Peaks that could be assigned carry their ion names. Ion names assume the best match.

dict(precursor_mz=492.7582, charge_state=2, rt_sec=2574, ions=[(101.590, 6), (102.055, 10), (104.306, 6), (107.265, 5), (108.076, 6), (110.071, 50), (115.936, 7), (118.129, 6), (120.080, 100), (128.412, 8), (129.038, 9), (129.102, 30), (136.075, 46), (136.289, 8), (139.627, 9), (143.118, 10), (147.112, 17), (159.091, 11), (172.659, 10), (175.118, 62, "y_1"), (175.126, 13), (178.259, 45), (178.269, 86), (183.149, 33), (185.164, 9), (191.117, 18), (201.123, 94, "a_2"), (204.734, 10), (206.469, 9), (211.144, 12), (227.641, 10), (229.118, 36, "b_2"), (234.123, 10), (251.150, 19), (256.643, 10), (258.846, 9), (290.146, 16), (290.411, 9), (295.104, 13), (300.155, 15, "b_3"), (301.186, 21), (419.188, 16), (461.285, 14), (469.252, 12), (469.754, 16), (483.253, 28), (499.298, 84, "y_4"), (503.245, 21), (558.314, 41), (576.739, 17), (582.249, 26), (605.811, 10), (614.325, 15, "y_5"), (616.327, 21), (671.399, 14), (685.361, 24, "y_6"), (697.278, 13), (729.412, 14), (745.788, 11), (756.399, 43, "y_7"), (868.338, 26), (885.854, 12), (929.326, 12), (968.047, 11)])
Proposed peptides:
- DLAADPLNR, probability 0.99
PTMs: none; Theoretical neutral mass: 983.5036 Da; Error: -1.8 ppm; Matched intensity: 26%; Cleavages seen: 5 of 8; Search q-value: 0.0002; Neutral mass: 983.502 Da; Order not fixed by the main ion series: D1-L2, P6-N8

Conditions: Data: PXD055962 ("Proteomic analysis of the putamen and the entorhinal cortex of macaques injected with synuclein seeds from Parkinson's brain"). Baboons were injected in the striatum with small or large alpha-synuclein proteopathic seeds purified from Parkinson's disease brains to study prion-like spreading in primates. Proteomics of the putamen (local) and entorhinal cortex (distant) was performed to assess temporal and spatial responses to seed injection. Digested with trypsin. Note that the data were acquired on Orbitrap Fusion Lumos with HCD fragmentation.